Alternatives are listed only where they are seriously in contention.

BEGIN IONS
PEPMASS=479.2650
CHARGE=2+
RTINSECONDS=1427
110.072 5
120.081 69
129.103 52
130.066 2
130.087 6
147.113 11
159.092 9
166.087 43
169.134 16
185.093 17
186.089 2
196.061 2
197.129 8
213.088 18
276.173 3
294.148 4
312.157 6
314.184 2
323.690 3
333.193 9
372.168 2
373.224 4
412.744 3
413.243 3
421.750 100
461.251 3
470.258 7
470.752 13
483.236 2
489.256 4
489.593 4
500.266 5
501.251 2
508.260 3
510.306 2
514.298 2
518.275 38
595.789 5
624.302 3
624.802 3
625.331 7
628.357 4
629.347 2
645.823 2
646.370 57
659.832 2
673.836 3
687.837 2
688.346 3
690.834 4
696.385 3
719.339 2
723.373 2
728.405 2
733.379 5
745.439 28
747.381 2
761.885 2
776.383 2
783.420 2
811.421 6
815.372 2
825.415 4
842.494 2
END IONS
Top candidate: DPVKGQWK (prob. 99%)
Mass error: +7.8 ppm
Bond coverage: 7 of 7
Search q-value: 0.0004
Precursor neutral mass: 956.515 Da
Residues whose order the peaks leave open: none
Marked peaks: y(1)-H2O (129.103); y(1)-NH3 (130.087); y(1) (147.113); imm(W) (159.092); int PV-CO (169.134); a(2) (185.093); int GQ (186.089); int PV (197.129); b(2) (213.088); b(3)-H2O (294.148); b(3) (312.157); int KGQ (314.184); y(5)^2 (323.690); y(2) (333.193); int GQW (372.168); y(6)^2 (373.224); y(7)^2 (421.750); y(3) (461.251); parent-H2O^2 (470.258); parent-NH3^2 (470.752); y(4)-H2O (500.266); y(4)-NH3 (501.251); int PVKGQ (510.306); y(4) (518.275); b(6) (625.331); y(5)-NH3 (629.347); y(5) (646.370); int PVKGQW (696.385); y(6)-NH3 (728.405); y(6) (745.439); a(7) (783.420); b(7) (811.421); y(7) (842.494)

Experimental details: Organism of origin: Desulfofundulus sp. TPOSR. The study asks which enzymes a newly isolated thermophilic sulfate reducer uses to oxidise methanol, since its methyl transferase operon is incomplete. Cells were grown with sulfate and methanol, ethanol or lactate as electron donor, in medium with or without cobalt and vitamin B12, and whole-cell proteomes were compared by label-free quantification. The digesting enzyme was trypsin. Which instrument and fragmentation? Orbitrap Exploris 480 and HCD.